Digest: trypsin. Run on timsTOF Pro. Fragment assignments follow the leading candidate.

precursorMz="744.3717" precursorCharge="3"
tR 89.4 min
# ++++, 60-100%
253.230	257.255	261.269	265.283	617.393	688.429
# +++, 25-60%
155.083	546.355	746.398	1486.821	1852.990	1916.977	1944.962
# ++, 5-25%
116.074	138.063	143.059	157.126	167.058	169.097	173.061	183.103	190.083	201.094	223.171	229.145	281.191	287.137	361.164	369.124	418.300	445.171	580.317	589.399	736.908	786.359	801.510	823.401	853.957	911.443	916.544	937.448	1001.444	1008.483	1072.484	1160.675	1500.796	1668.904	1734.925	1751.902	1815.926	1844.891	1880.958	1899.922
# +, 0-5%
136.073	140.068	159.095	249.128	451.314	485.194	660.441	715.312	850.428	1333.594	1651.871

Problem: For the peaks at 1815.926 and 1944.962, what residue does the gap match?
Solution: Peak-to-peak difference 129.036; matches glutamate (E), residue mass 129.043.

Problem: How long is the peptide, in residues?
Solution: It contains 19 residues.

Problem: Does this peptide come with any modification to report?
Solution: Yes - a TMTpro tag on the N-terminus and oxidation on M15.

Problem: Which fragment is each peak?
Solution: 688.429: b4, 617.393: b3, 546.355: b2, 1944.962: b16, 1916.977: a16, 916.544: b6, 1500.796: b12, 1001.444: y10, 801.510: b5, 937.448: y10-CH4SO, 1008.483: y11-CH4SO, 1072.484: y11, 418.300: b1, 287.137: y3, 190.083: y2, 589.399: a3, 1815.926: b15, 823.401: y8-CH4SO, 445.171: internal PAM[Oxidation]E, 1668.904: b14, 1651.871: b14-NH3

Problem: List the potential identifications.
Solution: [TMTpro]-LQAALDNEAGGRPAM[Oxidation]EPGN 0.95

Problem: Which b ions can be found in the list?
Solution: b1, b2, b3, b4, b5, b6, b12, b14, b15 and b16.